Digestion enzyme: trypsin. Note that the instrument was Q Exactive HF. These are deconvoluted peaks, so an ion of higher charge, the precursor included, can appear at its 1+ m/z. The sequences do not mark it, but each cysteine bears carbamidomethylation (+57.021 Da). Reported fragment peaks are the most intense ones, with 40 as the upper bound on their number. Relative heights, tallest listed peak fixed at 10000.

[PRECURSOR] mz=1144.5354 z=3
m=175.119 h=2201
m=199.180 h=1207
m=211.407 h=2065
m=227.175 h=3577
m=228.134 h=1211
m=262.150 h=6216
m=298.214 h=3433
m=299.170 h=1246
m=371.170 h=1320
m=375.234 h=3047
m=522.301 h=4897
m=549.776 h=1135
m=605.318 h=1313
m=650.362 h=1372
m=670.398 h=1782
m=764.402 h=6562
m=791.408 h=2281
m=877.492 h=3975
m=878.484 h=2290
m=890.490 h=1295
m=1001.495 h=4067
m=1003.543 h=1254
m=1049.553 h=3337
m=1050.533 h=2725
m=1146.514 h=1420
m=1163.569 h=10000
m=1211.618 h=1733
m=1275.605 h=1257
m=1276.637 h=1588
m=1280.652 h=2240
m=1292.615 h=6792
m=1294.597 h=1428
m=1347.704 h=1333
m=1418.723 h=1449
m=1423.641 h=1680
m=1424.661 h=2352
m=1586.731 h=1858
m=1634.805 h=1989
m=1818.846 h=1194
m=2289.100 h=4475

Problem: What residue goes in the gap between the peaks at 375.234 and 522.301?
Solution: The gap equals 147.067 and corresponds to phenylalanine (F), which has a residue mass of 147.068.

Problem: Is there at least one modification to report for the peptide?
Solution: No.

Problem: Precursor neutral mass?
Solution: 3430.584 Da [(m/z − 1.00728) × 3].

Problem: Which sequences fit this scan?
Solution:
1. LLAVCITDDPLCMITEYMENGDLNQFLSR (0.99)

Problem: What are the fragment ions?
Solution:
175.119 → y1
262.150 → y2
375.234 → y3
522.301 → y4
650.362 → y5
764.402 → y6
877.492 → y7
1049.553 → y9
1163.569 → y10
1292.615 → y11
1423.641 → y12
1586.731 → y13
227.175 → b2
298.214 → b3
670.398 → b6
1001.495 → b9
1211.618 → b11
1275.605 → y11-NH3
199.180 → a2
228.134 → internal LN

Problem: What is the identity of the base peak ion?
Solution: Ion: y10. m/z: 1163.569. Corresponds to the last 10 residues (NGDLNQFLSR), charge 1+.